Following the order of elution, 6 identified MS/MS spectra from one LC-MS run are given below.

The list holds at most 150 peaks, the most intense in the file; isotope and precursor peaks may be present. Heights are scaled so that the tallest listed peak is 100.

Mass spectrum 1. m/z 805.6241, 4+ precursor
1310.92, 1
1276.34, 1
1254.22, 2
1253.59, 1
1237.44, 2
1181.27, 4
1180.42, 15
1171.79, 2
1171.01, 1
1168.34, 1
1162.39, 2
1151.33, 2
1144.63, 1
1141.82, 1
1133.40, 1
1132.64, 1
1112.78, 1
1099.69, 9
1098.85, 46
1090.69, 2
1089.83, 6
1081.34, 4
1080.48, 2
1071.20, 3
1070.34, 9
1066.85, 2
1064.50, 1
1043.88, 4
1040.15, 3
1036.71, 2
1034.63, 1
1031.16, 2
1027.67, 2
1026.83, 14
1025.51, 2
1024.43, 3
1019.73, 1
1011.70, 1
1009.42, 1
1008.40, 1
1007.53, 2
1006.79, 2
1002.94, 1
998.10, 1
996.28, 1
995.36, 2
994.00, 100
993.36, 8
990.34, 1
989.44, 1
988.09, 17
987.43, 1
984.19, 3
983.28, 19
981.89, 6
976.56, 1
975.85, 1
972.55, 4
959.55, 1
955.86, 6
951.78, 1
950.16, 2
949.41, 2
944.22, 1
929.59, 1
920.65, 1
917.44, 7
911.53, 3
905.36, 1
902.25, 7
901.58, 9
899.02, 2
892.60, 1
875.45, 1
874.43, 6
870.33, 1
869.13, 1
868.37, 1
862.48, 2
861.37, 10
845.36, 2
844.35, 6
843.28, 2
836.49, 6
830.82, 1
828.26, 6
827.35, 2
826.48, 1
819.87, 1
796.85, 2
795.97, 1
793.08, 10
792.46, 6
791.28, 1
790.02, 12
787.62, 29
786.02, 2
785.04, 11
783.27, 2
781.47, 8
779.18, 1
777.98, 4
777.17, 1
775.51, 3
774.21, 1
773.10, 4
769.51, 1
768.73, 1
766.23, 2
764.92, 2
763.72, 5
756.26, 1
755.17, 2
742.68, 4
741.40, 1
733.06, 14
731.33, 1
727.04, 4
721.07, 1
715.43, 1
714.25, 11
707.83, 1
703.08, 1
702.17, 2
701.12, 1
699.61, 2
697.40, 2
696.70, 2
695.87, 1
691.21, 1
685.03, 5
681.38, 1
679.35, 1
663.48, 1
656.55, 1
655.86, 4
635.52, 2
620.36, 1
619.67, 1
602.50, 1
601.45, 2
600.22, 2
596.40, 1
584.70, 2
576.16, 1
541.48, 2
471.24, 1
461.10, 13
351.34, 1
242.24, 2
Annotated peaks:
m/z 792.46: y7
m/z 461.10: y8^2
m/z 635.52: y11^2
m/z 901.58: y15^2
m/z 983.28: y16^2
m/z 1026.83: y17^2
m/z 1070.34: y18^2
m/z 1098.85: y19^2
m/z 733.06: y19^3
m/z 1180.42: y20^2
m/z 600.22: b5
m/z 714.25: b6
m/z 861.37: b7
m/z 1024.43: b8
m/z 1081.34: b9
m/z 844.35: b7-17
m/z 715.43: b6 M+1
m/z 845.36: b7-17 M+1
m/z 862.48: b7 M+1
m/z 1025.51: b8 M+1
Interpretation: LQNDENFYGSSYM(ox)EQQAYDKPVHLAQK
Match confidence: 99%
Chemical formula: C141H207N37O48S
Bond coverage: 11 of 26

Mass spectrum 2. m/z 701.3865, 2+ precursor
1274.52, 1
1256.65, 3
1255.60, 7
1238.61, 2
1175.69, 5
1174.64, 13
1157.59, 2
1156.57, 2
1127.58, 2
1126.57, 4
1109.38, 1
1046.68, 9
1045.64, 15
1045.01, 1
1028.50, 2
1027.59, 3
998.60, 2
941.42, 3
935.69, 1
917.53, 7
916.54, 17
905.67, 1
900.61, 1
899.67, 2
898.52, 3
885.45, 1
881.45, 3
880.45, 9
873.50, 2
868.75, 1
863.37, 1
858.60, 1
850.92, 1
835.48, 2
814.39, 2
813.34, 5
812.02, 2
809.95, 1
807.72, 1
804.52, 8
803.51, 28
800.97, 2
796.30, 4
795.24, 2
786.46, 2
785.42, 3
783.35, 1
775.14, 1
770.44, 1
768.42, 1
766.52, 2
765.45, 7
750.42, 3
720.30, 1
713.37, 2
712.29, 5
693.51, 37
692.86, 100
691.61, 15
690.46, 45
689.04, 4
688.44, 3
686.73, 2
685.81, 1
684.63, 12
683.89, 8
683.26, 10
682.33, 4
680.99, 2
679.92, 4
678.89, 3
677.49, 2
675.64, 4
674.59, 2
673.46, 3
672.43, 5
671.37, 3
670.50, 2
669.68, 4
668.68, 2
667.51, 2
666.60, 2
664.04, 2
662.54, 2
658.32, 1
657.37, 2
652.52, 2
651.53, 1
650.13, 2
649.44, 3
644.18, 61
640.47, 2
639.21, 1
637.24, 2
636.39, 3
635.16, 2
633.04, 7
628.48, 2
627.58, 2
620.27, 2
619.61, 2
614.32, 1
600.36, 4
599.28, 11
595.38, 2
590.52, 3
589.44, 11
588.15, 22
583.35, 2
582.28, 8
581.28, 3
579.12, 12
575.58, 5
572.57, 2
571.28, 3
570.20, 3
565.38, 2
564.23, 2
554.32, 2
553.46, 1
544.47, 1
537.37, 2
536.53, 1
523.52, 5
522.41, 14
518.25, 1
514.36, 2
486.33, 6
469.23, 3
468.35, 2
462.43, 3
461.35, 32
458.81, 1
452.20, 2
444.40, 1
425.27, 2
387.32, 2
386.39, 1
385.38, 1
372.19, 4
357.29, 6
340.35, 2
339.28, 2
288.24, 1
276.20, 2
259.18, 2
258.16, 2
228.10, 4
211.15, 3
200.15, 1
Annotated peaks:
m/z 276.20: y2
m/z 461.35: y4
m/z 589.44: y5
m/z 690.46: y6
m/z 803.51: y7
m/z 916.54: y8
m/z 1045.64: y9
m/z 1174.64: y10
m/z 588.15: y10^2
m/z 644.18: y11^2
m/z 228.10: b2
m/z 357.29: b3
m/z 486.33: b4
m/z 599.28: b5
m/z 998.60: b9
m/z 1126.57: b10
m/z 258.16: y2-18
m/z 672.43: y6-18
m/z 898.52: y8-18
m/z 1027.59: y9-18
m/z 1156.57: y10-18
m/z 579.12: y10-18^2
m/z 211.15: b2-17
m/z 468.35: b4-18
m/z 469.23: b4-17
m/z 581.28: b5-18
m/z 582.28: b5-17
m/z 1238.61: b11-17
m/z 692.86: precursor-18^2
m/z 462.43: y4 M+1
m/z 583.35: b5-17 M+1
m/z 590.52: y5 M+1
m/z 600.36: b5 M+1
m/z 691.61: y6 M+1
m/z 804.52: y7 M+1
m/z 917.53: y8 M+1
m/z 1028.50: y9-18 M+1
m/z 1046.68: y9 M+1
m/z 1127.58: b10 M+1
m/z 1157.59: y10-18 M+1
m/z 1175.69: y10 M+1
Interpretation: NLEELITKGQEK
Match confidence: 99%
Chemical formula: C60H104N16O22
Bond coverage: 10 of 11

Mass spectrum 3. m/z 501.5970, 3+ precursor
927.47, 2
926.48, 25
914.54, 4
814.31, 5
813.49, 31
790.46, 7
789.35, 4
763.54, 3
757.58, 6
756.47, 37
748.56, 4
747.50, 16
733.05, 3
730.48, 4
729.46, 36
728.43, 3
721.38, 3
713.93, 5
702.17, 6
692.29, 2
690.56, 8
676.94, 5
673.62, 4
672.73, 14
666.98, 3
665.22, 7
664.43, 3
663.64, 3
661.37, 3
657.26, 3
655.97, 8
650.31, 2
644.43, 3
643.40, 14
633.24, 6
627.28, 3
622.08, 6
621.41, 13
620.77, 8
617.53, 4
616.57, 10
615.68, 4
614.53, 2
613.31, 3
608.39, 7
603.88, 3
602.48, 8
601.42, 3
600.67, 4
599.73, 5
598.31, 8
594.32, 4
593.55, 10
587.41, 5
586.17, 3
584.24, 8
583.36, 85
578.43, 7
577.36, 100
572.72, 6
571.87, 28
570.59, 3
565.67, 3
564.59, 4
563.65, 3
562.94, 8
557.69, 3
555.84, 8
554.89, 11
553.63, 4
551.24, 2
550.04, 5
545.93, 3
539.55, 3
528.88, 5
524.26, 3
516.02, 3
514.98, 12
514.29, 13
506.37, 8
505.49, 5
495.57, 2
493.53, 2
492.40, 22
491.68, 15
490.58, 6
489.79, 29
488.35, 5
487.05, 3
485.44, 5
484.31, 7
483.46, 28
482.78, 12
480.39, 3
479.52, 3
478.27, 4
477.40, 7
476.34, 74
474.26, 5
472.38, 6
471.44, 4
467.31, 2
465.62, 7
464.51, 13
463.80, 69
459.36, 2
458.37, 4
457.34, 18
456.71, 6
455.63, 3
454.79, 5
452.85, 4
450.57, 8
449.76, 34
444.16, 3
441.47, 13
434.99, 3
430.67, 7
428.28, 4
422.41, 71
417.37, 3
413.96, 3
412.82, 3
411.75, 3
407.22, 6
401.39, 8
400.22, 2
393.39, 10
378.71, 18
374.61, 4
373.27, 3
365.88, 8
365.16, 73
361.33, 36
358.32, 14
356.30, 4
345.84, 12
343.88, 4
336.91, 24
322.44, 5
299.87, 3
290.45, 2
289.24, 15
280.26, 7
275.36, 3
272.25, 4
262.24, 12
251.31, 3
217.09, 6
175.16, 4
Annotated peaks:
m/z 175.16: y1
m/z 262.24: y2
m/z 361.33: y3
m/z 476.34: y4
m/z 577.36: y5
m/z 289.24: y5^2
m/z 690.56: y6
m/z 345.84: y6^2
m/z 747.50: y7
m/z 358.32: b3
m/z 457.34: b4
m/z 643.40: b5
m/z 756.47: b6
m/z 378.71: b6^2
m/z 813.49: b7
m/z 926.48: b8
m/z 463.80: b8^2
m/z 514.29: b9^2
m/z 571.87: b10^2
m/z 621.41: b11^2
m/z 336.91: y6-18^2
m/z 477.40: y4 M+1
m/z 578.43: y5 M+1
m/z 644.43: b5 M+1
m/z 748.56: y7 M+1
m/z 757.58: b6 M+1
m/z 814.31: b7 M+1
m/z 927.47: b8 M+1
Interpretation: YGHVWLGLTDVSR
Match confidence: 99%
Chemical formula: C69H103N19O19
Bond coverage: 10 of 12

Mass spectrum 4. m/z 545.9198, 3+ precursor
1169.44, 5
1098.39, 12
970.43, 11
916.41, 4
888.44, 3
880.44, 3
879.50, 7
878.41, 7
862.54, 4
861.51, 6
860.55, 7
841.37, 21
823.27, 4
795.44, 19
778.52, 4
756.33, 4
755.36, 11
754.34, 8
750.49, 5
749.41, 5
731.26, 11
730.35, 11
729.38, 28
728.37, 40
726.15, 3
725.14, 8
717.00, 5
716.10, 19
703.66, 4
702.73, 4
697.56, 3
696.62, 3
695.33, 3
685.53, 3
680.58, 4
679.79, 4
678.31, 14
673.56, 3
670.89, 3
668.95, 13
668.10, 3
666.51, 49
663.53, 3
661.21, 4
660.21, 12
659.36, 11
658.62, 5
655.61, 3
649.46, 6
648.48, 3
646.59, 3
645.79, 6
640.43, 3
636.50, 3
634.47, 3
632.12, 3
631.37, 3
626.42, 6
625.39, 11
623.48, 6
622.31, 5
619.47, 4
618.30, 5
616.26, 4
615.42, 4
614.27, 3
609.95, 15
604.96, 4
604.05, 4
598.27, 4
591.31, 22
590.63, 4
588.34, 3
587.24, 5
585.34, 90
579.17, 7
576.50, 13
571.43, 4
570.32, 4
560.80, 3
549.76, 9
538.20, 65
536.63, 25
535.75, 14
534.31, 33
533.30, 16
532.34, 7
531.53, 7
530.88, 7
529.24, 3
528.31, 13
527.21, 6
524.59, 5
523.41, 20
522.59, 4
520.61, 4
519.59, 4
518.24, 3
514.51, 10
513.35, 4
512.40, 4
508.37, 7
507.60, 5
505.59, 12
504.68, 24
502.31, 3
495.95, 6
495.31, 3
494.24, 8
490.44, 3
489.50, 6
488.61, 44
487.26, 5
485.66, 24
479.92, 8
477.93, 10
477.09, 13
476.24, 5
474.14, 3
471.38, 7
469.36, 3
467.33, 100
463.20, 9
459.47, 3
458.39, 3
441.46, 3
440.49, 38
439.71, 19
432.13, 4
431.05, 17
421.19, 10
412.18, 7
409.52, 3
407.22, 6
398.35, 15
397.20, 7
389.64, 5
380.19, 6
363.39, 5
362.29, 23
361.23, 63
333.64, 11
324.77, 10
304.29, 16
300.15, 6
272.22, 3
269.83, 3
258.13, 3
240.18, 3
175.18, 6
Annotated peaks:
m/z 175.18: y1
m/z 304.29: y2
m/z 467.33: y3
m/z 538.20: y4
m/z 666.51: y5
m/z 795.44: y6
m/z 398.35: y6^2
m/z 479.92: y7^2
m/z 523.41: y8^2
m/z 668.95: y10^2
m/z 300.15: b2
m/z 463.20: b3
m/z 591.31: b4
m/z 678.31: b5
m/z 841.37: b6
m/z 421.19: b6^2
m/z 970.43: b7
m/z 485.66: b7^2
m/z 1098.39: b8
m/z 549.76: b8^2
m/z 585.34: b9^2
m/z 731.26: b11^2
m/z 514.51: y8-18^2
m/z 576.50: b9-18^2
Interpretation: WLYQSYEQAYER
Match confidence: 99%
Chemical formula: C76H102N18O23
Bond coverage: 10 of 11

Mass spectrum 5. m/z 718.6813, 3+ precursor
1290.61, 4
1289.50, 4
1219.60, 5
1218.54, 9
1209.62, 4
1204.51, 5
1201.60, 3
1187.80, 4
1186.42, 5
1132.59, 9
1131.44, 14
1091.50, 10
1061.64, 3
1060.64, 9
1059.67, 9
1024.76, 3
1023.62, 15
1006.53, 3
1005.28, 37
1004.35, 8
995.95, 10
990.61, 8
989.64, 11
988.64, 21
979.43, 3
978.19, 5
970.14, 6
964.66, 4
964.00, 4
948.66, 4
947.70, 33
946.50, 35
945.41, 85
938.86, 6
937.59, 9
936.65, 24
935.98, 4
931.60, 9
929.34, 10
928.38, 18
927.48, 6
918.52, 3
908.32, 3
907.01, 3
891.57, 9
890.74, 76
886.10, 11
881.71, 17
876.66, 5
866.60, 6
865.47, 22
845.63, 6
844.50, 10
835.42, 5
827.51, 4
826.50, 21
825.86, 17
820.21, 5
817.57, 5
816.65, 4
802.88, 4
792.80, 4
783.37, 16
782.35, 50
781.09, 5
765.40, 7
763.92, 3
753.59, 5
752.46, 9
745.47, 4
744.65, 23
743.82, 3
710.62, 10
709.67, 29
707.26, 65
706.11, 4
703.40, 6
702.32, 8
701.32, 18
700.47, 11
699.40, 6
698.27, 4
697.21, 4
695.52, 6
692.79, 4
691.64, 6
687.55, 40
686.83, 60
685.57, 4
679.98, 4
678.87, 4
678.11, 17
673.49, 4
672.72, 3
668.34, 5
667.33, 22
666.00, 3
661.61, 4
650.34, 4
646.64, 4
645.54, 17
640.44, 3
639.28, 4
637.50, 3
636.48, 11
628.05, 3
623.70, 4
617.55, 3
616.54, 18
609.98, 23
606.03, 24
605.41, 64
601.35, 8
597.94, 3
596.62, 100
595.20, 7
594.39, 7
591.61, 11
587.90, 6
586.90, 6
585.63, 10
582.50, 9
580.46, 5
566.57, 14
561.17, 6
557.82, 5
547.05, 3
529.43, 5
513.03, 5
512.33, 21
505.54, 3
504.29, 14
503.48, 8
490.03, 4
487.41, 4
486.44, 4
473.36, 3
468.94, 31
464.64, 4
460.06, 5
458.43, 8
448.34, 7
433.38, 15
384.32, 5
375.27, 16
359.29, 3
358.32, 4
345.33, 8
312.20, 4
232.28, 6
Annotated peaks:
m/z 375.27: y3
m/z 504.29: y4
m/z 667.33: y5
m/z 782.35: y6
m/z 945.41: y7
m/z 1131.44: y8
m/z 1218.54: y9
m/z 609.98: y9^2
m/z 1289.50: y10
m/z 645.54: y10^2
m/z 886.10: y15^2
m/z 384.32: b3
m/z 580.46: b5
m/z 752.46: b7
m/z 865.47: b8
m/z 433.38: b8^2
m/z 936.65: b9
m/z 468.94: b9^2
m/z 1023.62: b10
m/z 512.33: b10^2
m/z 1209.62: b11
m/z 605.41: b11^2
m/z 686.83: b12^2
m/z 744.65: b13^2
m/z 825.86: b14^2
m/z 890.74: b15^2
m/z 650.34: y5-17
m/z 928.38: y7-17
m/z 636.48: y10-18^2
m/z 503.48: b10-18^2
m/z 596.62: b11-18^2
m/z 678.11: b12-18^2
m/z 668.34: y5 M+1
m/z 753.59: b7 M+1
m/z 783.37: y6 M+1
m/z 866.60: b8 M+1
m/z 929.34: y7-17 M+1
m/z 937.59: b9 M+1
m/z 946.50: y7 M+1
m/z 1024.76: b10 M+1
m/z 1132.59: y8 M+1
m/z 1219.60: y9 M+1
Interpretation: RVQPVDGIASWYDYENNK
Match confidence: 99%
Chemical formula: C96H140N26O31
Bond coverage: 11 of 17

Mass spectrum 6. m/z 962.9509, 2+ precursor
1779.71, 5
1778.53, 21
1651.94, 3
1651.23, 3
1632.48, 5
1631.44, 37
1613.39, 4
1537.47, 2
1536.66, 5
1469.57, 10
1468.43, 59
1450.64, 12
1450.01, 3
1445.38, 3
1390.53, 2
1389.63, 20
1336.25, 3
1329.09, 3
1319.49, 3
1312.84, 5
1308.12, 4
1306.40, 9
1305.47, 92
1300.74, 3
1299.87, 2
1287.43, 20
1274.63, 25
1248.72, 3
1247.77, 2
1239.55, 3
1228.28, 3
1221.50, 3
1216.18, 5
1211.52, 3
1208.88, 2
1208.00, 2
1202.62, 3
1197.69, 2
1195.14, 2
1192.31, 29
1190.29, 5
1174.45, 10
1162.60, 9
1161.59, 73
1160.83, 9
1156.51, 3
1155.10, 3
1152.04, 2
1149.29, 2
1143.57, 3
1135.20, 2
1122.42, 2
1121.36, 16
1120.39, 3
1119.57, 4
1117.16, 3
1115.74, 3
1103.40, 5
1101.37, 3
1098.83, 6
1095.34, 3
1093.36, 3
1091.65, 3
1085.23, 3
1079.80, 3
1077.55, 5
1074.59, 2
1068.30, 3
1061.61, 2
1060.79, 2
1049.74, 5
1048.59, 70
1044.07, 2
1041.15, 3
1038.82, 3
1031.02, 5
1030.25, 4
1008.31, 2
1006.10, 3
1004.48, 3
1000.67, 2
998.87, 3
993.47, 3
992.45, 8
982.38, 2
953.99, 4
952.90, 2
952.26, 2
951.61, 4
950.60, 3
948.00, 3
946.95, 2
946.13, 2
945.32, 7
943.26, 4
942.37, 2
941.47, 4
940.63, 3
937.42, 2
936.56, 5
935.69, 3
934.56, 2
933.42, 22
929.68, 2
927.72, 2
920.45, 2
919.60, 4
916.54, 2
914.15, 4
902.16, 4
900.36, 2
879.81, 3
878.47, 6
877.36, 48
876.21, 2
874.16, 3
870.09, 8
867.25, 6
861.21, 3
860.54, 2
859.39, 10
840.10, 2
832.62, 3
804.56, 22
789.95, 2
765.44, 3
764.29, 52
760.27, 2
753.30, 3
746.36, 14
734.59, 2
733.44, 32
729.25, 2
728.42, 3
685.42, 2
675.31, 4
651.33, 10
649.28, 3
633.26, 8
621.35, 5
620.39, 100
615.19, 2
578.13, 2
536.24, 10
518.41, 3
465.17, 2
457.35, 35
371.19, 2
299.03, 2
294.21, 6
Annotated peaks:
m/z 294.21: y2
m/z 457.35: y3
m/z 620.39: y4
m/z 733.44: y5
m/z 804.56: y6
m/z 933.42: y7
m/z 1048.59: y8
m/z 1161.59: y9
m/z 1274.63: y10
m/z 1389.63: y11
m/z 1536.66: y12
m/z 870.09: y14^2
m/z 536.24: b5
m/z 651.33: b6
m/z 764.29: b7
m/z 877.36: b8
m/z 992.45: b9
m/z 1121.36: b10
m/z 1192.31: b11
m/z 1305.47: b12
m/z 1468.43: b13
m/z 1631.44: b14
m/z 1778.53: b15
m/z 1143.57: y9-18
m/z 371.19: b4-18
m/z 633.26: b6-18
m/z 746.36: b7-18
m/z 859.39: b8-18
m/z 1103.40: b10-18
m/z 1174.45: b11-18
m/z 1287.43: b12-18
m/z 1450.64: b13-18
m/z 621.35: y4 M+1
m/z 734.59: y5 M+1
m/z 765.44: b7 M+1
m/z 860.54: b8-18 M+1
m/z 878.47: b8 M+1
m/z 934.56: y7 M+1
m/z 993.47: b9 M+1
m/z 1049.74: y8 M+1
m/z 1122.42: b10 M+1
m/z 1162.60: y9 M+1
m/z 1306.40: b12 M+1
m/z 1390.53: y11 M+1
m/z 1469.57: b13 M+1
m/z 1537.47: y12 M+1
m/z 1632.48: b14 M+1
m/z 1779.71: b15 M+1
Interpretation: DASDFDIIDEAIYYFK
Match confidence: 99%
Chemical formula: C90H125N17O30
Bond coverage: 13 of 15

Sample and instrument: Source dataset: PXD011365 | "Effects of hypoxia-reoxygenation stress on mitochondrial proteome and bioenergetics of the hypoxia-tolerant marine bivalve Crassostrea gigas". Sample species: Magallana gigas. Conditions of this sample: material: gill mitochondria. The protein sample was treated with trypsin for digestion. Fragmentation by CID. Fragment m/z values are accurate only to about 0.5.